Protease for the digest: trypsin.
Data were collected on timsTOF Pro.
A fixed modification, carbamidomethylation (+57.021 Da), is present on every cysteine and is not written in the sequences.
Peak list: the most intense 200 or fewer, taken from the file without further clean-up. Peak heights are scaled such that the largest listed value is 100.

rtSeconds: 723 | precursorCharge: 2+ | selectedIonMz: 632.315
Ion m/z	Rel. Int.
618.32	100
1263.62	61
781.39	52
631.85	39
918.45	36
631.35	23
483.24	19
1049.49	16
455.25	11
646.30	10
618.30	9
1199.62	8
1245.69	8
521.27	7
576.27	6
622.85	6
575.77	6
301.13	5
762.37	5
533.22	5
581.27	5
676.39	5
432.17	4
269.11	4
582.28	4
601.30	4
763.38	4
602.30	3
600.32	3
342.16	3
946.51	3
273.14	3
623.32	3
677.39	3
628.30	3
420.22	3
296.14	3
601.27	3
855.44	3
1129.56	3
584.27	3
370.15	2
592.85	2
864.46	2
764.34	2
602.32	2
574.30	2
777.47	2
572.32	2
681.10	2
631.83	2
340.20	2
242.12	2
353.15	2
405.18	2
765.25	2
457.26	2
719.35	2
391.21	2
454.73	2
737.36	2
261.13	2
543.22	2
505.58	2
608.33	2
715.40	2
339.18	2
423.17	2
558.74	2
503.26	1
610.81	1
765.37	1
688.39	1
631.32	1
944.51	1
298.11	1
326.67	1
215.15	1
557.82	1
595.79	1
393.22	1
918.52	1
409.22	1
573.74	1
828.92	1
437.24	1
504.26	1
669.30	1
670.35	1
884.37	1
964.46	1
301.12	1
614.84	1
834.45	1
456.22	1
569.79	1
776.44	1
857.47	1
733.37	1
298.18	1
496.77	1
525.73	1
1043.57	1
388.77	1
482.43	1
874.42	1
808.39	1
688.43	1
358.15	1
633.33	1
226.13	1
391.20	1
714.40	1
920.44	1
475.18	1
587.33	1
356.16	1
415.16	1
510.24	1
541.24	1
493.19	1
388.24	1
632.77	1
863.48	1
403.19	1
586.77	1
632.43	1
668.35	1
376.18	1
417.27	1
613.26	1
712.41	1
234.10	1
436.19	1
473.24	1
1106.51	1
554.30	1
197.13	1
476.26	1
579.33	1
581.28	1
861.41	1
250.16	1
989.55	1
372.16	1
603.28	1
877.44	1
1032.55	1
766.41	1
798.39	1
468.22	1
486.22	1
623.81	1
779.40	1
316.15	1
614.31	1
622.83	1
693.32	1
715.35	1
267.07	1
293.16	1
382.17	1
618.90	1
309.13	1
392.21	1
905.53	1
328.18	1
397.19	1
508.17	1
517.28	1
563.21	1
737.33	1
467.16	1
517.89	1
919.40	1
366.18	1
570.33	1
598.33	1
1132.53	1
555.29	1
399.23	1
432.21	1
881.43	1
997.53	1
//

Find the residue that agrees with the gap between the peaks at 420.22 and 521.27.
The peaks are 101.05 apart, matching threonine (T) with residue mass 101.05.

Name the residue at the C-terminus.
Arginine (R).

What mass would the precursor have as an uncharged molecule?
Applying (m/z − 1.00728) × 2 yields 1262.615 Da.

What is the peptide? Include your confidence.
  LTMHYPTSTGR, probability 99%

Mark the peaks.
ion	m/z
b2-H2O	197.13
int HY-CO	273.14
int HY	301.13
int TMH	370.15
y7(2+)	391.20
y4-NH3	403.19
y4	420.22
int MHY	432.17
a4	455.25
b4	483.24
y5-H2O	503.26
y5	521.27
int TMHY	533.22
y10(2+)	575.77
y10(2+)+i	576.27
y6-NH3	601.30
y6	618.32
precursor-NH3(2+)	623.81
b5-H2O	628.30
b5	646.30
y7	781.39
y8	918.45
y9	1049.49
y10-H2O	1132.53
precursor	1263.62

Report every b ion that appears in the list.
b4 and b5.

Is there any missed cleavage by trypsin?
There are none.

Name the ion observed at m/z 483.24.
Assignment for m/z 483.24: b4, i.e. the first 4 residues (LTMH), charge 1+.